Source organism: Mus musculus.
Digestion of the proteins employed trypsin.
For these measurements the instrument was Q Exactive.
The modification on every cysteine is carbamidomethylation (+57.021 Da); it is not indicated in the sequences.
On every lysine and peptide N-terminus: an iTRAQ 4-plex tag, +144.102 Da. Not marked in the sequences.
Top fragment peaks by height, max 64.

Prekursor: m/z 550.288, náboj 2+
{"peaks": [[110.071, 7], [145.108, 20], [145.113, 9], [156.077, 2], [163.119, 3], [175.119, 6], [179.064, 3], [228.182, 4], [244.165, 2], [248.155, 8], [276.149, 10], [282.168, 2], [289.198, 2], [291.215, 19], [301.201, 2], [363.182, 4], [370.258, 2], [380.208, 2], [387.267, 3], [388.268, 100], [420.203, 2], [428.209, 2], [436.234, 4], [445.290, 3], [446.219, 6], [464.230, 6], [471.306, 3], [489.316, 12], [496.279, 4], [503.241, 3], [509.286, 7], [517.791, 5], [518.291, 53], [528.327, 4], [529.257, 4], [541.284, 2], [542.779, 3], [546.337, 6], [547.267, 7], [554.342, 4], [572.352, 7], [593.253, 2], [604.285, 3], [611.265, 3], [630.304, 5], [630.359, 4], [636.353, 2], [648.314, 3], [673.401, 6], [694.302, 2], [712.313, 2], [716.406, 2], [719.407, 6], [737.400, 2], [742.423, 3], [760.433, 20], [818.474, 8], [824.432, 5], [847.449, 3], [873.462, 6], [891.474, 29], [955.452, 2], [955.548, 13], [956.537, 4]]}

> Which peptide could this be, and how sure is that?
MSTM[+15.9949]TPK (99%)

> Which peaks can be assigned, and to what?
y1 291.215; y2 388.268; y3 489.316; y4 636.353; y5 737.400; y6 824.432; b1 276.149; b2 363.182; b3 464.230; b4 611.265; b5 712.313; y2-H2O 370.258; y3-H2O 471.306; y4-CH4SO 572.352; y5-CH4SO 673.401; y6-CH4SO 760.433; b3-H2O 446.219; b4-CH4SO 547.267; b4-H2O 593.253; b5-CH4SO 648.314; b5-H2O 694.302; a1 248.155; a3 436.234; precursor-CH4SO^2 518.291; precursor-H2O^2 541.284; whole tag 145.108

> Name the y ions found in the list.
y1, y2, y3, y4, y5 and y6.

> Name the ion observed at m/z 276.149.
What appears at m/z 276.149 is b1, namely the first residue (M), charge 1+.

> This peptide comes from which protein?
Transmembrane emp24 domain-containing protein 2 (Tmed2, Q9R0Q3), residues 98 to 104.